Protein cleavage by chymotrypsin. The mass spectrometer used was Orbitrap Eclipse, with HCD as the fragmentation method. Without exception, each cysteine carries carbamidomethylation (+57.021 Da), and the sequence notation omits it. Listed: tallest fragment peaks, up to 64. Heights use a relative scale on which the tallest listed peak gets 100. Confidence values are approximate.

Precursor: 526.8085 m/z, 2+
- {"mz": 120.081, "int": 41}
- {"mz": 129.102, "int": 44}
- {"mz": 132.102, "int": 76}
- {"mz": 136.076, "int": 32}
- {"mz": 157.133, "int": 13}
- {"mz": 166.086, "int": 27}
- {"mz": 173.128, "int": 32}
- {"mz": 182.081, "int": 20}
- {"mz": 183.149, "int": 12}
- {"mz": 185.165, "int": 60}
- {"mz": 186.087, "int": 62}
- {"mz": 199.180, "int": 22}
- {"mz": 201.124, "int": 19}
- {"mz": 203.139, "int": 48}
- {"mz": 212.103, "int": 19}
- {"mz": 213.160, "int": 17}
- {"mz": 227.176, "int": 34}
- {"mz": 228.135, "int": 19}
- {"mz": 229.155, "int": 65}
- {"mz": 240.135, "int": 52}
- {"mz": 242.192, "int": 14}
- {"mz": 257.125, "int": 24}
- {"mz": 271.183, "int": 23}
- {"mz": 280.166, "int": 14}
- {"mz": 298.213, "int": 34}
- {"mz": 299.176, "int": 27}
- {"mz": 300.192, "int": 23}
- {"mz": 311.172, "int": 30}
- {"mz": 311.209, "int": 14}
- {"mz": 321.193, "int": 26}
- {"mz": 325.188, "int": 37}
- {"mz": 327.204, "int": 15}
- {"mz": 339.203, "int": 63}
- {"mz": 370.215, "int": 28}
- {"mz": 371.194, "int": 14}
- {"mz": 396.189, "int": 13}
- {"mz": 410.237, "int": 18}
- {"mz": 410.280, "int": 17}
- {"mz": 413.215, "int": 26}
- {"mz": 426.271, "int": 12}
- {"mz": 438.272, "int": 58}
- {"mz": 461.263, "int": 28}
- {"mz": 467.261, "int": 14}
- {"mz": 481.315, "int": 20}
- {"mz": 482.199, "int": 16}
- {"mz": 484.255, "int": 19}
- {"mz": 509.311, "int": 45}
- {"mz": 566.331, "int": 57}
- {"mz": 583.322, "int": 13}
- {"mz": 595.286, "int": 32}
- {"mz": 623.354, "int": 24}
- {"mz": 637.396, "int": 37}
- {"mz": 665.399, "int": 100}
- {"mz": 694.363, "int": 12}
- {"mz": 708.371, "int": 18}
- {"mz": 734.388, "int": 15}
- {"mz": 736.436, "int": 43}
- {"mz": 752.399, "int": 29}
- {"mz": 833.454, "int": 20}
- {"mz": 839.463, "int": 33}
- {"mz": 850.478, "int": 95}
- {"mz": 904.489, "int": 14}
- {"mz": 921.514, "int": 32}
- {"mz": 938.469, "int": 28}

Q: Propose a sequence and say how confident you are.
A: [-17.0265]-QKVVAGVANAL, 0.99

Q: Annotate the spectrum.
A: [(132.102, "y1"), (203.139, "y2"), (240.135, "b2"), (339.203, "b3"), (438.272, "b4"), (509.311, "b5"), (566.331, "b6"), (665.399, "b7"), (736.436, "b8"), (850.478, "b9"), (921.514, "b10"), (461.263, "b10 2+"), (371.194, "y4-NH3"), (321.193, "b3-H2O"), (833.454, "b9-NH3"), (904.489, "b10-NH3"), (311.209, "a3"), (410.280, "a4"), (481.315, "a5"), (228.135, "internal VAG"), (257.125, "internal ANA"), (327.204, "internal VVAG")]